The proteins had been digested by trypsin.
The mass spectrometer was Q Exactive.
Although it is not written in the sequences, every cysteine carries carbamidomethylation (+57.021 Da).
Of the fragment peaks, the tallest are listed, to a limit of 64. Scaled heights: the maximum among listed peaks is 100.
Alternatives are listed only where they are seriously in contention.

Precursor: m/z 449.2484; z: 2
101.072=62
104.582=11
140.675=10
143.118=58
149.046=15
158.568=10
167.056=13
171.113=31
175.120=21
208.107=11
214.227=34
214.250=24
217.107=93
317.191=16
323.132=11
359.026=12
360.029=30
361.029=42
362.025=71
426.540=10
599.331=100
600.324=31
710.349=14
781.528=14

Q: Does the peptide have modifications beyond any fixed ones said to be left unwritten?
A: None to report.

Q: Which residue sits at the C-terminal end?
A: Arginine (R).

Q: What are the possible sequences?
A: AVQPNAAAR, high, 95%

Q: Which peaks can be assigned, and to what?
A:
y6 599.331
imm. Q 101.072
a2 143.118
b2 171.113
y1 175.120
y3 317.191
y7-17 710.349

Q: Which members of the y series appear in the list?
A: y1, y3 and y6.